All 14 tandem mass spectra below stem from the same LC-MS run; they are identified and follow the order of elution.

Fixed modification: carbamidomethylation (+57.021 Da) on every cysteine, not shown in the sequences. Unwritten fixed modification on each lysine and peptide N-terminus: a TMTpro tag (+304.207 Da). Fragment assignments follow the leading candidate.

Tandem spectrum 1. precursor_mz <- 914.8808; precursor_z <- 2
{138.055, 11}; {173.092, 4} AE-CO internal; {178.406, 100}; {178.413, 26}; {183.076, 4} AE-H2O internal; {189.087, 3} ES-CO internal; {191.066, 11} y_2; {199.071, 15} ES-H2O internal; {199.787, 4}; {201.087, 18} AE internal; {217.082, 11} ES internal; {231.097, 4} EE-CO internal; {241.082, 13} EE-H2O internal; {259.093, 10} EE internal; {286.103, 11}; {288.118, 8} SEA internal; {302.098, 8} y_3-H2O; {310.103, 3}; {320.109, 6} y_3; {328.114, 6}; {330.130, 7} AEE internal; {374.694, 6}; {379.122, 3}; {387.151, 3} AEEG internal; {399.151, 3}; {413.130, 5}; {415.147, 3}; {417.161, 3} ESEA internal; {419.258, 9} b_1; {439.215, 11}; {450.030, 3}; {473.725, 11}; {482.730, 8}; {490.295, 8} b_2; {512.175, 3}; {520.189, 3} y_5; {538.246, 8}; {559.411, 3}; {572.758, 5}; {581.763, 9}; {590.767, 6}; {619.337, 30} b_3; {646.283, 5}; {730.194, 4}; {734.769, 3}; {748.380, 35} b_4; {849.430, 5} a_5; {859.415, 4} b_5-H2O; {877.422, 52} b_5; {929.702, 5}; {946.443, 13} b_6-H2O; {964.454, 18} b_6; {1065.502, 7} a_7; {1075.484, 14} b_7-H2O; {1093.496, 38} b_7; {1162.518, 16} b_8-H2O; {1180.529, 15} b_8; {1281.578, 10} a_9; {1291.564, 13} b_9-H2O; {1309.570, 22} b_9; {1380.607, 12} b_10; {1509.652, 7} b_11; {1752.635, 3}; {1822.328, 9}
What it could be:
- NAEEESESEAEEGD (secure)
Modified residues: only the fixed ones
Precursor mass error: +0.9 ppm
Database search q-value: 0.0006
Residues the ladder does not order: G13-D14

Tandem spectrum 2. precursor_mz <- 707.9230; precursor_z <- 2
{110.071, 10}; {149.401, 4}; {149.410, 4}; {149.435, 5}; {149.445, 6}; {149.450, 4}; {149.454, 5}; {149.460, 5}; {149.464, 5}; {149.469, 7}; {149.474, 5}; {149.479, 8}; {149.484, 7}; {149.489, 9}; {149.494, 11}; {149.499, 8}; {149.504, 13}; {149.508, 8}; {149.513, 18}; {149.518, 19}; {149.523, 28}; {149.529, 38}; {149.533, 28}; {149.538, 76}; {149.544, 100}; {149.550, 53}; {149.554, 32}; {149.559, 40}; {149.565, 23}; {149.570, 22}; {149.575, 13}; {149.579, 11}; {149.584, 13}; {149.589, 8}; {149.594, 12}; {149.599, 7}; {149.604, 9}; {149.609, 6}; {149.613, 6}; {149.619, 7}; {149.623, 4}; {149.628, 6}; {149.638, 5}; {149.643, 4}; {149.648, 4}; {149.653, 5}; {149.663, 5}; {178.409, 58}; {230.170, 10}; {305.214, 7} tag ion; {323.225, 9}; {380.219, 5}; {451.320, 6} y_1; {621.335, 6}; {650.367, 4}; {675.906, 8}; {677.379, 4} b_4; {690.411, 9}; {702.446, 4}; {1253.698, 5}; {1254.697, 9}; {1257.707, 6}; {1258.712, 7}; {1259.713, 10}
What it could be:
- SGEVISSK (probable)
Modified residues: only the fixed ones
Precursor mass error: -0.7 ppm
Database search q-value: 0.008
Residues the ladder does not order: S1-V4, I5-S7

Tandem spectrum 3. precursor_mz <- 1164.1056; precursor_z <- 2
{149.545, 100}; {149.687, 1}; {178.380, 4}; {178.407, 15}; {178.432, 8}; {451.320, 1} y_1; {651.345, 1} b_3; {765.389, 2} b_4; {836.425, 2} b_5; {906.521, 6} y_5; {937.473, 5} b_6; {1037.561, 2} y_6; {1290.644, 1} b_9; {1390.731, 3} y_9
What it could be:
- CSVNATPQQMPQTEK (secure)
Modified residues: only the fixed ones
Precursor mass error: +2.6 ppm
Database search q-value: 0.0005
Residues the ladder does not order: C1-V3, P7-Q9, P11-E14

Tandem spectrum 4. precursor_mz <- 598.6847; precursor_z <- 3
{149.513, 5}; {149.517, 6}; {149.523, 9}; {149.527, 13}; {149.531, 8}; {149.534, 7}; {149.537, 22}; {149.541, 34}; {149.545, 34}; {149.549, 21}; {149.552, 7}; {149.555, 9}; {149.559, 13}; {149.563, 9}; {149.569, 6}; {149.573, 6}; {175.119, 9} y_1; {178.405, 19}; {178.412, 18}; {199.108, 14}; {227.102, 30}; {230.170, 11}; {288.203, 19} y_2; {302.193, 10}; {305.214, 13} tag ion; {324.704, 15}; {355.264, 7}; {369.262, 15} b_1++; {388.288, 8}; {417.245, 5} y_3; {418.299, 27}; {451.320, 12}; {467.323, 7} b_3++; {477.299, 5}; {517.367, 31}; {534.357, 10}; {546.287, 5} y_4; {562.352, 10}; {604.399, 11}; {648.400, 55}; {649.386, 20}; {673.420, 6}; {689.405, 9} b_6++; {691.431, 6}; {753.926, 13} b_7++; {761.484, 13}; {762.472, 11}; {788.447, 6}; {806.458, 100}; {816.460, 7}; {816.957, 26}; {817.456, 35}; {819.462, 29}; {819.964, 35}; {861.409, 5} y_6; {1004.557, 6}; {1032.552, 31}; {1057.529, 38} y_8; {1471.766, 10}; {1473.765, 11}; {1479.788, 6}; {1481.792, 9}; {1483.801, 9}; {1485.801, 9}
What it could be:
- KPVWEEELR (probable)
Modified residues: only the fixed ones
Precursor mass error: -0.6 ppm
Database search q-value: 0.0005
Residues the ladder does not order: P2-V3, W4-E5

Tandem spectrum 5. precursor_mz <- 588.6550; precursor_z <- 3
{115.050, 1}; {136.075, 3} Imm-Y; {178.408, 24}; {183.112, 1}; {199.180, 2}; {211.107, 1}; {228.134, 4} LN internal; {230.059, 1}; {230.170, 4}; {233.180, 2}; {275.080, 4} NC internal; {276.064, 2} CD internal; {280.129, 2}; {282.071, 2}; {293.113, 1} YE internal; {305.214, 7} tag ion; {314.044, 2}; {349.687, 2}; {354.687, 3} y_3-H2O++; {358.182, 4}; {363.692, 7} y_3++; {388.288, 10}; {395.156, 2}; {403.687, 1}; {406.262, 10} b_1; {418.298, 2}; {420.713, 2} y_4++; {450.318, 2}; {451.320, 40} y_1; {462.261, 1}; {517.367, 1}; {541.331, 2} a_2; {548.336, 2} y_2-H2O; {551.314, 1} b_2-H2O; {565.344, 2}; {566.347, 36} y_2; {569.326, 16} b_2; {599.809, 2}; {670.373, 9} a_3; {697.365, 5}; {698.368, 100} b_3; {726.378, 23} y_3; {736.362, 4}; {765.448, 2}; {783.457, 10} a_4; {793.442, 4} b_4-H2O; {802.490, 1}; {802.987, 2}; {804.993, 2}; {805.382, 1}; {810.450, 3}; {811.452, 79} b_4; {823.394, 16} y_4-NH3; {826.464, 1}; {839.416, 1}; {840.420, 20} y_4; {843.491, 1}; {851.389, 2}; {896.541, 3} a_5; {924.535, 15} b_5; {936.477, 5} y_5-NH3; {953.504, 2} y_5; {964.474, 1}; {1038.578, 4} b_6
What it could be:
- TYELLNCDK (secure)
Modified residues: only the fixed ones
Precursor mass error: +0.6 ppm
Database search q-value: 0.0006
Residues the ladder does not order: none

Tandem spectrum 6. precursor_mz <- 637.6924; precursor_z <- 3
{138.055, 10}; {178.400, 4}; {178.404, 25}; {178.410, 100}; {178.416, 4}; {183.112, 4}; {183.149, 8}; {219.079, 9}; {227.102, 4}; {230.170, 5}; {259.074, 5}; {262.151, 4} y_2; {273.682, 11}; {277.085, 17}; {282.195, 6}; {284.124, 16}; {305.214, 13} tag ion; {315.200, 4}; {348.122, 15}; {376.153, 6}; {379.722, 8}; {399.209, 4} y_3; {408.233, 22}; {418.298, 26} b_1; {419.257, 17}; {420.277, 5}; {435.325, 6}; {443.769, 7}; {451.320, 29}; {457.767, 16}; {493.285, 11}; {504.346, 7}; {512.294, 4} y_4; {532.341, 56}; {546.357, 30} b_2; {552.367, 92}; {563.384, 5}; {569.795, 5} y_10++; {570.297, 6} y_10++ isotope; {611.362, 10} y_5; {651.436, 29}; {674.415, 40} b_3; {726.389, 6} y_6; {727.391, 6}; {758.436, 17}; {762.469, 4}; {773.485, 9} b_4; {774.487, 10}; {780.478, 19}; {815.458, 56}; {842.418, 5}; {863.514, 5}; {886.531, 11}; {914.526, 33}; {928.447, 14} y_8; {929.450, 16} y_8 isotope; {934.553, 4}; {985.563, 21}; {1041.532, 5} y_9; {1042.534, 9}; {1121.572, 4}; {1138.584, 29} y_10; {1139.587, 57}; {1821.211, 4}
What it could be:
- LQQVPLSDDVIHSR (secure)
Modified residues: only the fixed ones
Precursor mass error: +0.4 ppm
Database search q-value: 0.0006
Residues the ladder does not order: S7-D8, S13-R14

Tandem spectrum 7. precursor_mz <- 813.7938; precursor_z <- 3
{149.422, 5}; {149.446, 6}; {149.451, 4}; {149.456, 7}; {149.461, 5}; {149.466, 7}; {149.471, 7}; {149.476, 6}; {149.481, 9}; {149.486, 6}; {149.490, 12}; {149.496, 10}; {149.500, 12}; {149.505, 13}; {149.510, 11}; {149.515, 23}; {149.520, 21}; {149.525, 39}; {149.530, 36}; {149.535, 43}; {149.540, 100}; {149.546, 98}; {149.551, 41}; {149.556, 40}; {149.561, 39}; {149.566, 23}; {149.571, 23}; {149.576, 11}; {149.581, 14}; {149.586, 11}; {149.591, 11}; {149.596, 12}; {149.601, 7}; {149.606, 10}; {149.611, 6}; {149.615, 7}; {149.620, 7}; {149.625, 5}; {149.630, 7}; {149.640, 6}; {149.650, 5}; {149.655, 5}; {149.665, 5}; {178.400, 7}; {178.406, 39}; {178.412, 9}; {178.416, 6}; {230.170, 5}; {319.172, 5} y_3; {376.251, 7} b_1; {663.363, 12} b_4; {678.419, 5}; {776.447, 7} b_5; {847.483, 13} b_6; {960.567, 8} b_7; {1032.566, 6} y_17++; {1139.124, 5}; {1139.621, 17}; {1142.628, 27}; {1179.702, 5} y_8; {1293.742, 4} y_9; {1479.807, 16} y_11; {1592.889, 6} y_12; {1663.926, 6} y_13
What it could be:
- ASAELALGENSEVLKSGR (probable)
Modified residues: only the fixed ones
Precursor mass error: -1.2 ppm
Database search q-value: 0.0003
Residues the ladder does not order: S2-E4, G8-E9, S11-K15, S16-R18

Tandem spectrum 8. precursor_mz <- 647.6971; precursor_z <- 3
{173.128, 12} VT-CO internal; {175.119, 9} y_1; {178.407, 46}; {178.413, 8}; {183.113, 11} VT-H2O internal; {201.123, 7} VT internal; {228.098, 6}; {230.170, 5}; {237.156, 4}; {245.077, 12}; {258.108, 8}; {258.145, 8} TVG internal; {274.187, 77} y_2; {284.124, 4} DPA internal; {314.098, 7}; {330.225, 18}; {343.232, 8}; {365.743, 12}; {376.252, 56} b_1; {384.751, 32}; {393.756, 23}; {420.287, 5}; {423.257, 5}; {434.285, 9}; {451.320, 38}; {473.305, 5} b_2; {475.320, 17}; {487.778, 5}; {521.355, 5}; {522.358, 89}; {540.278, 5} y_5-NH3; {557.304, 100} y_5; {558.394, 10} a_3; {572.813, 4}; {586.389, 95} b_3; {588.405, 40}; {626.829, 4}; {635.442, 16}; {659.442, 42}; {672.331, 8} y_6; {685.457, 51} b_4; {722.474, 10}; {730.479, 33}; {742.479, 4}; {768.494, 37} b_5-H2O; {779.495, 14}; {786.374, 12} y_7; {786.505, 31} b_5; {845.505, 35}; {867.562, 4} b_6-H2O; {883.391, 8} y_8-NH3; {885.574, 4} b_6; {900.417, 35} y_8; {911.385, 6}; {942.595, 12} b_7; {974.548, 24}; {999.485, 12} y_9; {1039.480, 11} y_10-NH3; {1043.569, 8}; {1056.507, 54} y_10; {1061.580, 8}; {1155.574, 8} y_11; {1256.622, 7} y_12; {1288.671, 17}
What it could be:
- APIVTVGVNNDPADVR (secure)
Modified residues: only the fixed ones
Precursor mass error: +2.2 ppm
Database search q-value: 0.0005
Residues the ladder does not order: P12-D14

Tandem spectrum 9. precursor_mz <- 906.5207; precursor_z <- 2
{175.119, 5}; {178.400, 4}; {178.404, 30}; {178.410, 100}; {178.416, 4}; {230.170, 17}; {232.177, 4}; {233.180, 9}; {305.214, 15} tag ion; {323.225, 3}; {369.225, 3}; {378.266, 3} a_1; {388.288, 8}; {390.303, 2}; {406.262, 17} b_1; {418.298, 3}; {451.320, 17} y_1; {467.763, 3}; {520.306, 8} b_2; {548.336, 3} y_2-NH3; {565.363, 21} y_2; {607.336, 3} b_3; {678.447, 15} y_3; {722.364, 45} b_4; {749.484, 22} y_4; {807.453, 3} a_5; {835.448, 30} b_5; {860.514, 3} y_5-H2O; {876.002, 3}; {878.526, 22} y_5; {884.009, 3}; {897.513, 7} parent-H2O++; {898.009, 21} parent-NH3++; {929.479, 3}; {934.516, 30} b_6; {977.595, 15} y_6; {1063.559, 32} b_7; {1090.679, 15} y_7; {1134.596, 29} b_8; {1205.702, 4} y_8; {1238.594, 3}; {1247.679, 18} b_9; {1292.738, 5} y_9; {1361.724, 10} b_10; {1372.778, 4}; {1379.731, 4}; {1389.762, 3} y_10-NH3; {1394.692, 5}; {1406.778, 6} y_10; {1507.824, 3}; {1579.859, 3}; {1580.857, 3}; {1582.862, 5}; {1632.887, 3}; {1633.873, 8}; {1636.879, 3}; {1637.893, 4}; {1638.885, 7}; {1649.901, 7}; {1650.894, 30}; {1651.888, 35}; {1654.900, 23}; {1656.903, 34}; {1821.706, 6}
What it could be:
- TNSDIVEALNK (secure)
Modified residues: only the fixed ones
Precursor mass error: -1.0 ppm
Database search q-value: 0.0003
Residues the ladder does not order: none

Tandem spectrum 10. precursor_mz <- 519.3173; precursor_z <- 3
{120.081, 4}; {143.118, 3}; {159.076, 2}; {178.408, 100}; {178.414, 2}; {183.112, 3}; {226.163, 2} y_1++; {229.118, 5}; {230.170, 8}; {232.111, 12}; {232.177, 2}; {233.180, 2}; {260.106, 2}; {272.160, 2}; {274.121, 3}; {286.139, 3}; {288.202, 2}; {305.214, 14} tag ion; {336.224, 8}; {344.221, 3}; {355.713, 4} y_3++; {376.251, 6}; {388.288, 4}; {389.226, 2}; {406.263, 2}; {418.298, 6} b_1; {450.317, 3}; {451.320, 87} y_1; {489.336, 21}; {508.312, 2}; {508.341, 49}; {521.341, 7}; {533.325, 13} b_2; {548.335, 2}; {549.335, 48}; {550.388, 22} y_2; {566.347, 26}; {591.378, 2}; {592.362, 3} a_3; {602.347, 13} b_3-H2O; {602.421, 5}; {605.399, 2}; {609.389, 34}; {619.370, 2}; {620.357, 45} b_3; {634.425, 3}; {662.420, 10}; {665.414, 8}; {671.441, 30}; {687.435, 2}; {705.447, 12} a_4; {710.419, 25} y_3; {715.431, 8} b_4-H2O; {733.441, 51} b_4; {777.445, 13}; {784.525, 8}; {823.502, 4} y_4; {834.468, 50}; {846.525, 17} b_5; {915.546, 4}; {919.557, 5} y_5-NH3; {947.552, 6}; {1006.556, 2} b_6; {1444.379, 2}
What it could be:
- LDSIICVK (secure)
Modified residues: only the fixed ones
Precursor mass error: +0.0 ppm
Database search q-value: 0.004
Residues the ladder does not order: none

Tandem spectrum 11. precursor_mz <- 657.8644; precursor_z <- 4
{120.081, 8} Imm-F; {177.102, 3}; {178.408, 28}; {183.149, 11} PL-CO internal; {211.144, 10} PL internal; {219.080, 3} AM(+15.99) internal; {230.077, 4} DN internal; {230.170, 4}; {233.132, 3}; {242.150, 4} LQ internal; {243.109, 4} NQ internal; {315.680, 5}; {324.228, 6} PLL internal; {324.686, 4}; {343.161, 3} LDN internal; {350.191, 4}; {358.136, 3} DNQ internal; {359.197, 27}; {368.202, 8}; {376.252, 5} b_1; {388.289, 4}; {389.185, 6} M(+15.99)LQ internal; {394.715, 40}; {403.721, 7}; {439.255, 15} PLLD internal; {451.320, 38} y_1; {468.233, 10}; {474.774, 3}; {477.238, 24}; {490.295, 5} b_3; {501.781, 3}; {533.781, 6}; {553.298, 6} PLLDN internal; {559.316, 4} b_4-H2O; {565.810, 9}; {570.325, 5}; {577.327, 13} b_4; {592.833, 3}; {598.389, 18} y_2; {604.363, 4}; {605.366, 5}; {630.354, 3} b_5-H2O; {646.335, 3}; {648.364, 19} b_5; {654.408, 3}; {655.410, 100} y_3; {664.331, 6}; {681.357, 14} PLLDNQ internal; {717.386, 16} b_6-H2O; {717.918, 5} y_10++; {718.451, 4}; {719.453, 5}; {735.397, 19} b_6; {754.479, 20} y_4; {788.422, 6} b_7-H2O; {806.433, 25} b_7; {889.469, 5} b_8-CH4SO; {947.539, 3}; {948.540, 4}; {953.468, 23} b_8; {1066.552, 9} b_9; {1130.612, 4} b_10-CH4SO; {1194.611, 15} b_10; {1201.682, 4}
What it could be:
- AGGSASAM(+15.99)LQPLLDNQVGFK (secure)
Modified residues: oxidation on M8
Precursor mass error: +1.8 ppm
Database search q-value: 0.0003
Residues the ladder does not order: P11-Q16

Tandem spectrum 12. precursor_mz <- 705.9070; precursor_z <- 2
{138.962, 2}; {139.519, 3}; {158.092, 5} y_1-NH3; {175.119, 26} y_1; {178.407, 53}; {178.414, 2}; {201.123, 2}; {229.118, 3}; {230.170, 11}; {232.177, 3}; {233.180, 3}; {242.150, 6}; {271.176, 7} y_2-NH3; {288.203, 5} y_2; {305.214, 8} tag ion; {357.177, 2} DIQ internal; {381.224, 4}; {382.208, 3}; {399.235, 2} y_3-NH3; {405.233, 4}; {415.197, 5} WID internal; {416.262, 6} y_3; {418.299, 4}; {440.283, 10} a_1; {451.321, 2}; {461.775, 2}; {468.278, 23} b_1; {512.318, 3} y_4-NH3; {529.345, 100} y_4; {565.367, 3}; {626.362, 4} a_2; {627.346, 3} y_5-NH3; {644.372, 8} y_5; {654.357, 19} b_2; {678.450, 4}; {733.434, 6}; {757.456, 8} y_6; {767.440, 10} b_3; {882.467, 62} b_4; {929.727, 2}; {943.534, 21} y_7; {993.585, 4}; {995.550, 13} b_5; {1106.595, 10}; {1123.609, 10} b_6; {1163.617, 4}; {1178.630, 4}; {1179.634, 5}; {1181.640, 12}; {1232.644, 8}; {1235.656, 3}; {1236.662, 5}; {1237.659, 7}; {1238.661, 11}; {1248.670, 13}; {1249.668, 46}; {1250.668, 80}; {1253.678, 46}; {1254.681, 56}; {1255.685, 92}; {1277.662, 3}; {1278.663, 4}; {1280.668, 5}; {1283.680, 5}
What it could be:
- YWIDIQLR (secure)
Modified residues: only the fixed ones
Precursor mass error: +0.2 ppm
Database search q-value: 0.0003
Residues the ladder does not order: none

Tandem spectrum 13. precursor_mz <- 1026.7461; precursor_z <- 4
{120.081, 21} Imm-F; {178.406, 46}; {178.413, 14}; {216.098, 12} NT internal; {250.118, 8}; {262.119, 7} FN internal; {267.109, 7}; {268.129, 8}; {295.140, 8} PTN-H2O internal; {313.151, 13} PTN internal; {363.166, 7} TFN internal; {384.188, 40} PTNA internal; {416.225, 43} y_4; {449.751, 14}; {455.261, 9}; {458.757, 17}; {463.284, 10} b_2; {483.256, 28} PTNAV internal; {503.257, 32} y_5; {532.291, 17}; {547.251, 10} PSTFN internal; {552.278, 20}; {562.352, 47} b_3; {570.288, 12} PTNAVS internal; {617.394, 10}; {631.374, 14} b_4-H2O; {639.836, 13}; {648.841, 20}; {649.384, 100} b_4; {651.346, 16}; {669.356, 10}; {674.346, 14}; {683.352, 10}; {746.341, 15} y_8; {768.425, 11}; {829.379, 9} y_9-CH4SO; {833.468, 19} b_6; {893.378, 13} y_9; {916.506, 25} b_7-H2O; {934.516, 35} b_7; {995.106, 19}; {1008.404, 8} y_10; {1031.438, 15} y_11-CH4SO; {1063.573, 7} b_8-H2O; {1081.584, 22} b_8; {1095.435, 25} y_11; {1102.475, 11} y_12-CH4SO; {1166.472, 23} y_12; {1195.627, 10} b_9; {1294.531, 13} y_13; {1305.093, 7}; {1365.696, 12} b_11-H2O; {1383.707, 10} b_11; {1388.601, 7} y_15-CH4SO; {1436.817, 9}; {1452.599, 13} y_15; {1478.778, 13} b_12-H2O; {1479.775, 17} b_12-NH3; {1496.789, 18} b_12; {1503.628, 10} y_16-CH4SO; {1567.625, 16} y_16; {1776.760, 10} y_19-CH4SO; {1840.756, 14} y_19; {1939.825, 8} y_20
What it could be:
- SAVSPSTFNTSIPTNAVSVVSSVDSAQASDM(+15.99)GGESPGSR (secure)
Modified residues: oxidation on M31
Precursor mass error: -0.2 ppm
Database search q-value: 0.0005
Residues the ladder does not order: S1-A2, P5-S6, T10-S11, P13-V19, S21-V23, S25-A26, G32-E34, P36-R39

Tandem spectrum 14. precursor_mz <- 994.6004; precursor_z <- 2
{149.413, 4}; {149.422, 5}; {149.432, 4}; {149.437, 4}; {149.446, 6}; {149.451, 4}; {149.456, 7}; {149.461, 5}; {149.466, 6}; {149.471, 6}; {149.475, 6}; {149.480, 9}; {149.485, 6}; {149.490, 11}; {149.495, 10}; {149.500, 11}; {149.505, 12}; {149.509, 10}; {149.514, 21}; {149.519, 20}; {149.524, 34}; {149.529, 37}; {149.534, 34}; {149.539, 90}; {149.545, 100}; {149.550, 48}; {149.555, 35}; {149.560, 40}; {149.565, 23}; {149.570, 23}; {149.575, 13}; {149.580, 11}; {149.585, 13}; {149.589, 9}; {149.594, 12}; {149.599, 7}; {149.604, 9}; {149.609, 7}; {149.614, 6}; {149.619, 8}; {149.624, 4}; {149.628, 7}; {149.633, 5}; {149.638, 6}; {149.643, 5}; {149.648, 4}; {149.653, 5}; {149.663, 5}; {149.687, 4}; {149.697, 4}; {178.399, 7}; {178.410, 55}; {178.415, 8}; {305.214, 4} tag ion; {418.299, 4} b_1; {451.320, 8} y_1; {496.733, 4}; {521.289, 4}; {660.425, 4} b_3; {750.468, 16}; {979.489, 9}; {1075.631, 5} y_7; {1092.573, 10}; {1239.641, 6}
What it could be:
- LLEGPVPEEVGLK (probable)
Modified residues: only the fixed ones
Precursor mass error: +0.6 ppm
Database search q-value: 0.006
Residues the ladder does not order: L2-E3, G4-V6, P7-L12

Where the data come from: The sample was sourced from Homo sapiens. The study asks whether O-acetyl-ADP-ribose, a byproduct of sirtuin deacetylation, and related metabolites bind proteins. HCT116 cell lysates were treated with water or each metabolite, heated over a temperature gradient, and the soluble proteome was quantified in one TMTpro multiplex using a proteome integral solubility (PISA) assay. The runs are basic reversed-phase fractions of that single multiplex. Sample details: strain: HCT116; material: cell lysate; extract: soluble fraction after 48-58 °C heat gradient; multiplexed treatments: water control, O-acetyl-ADP-ribose, ADP-ribose, nicotinamide, NAD, AMP (1 mM each). The proteins had been digested by trypsin. Precursors were fragmented using HCD; instrument: Orbitrap Fusion Lumos.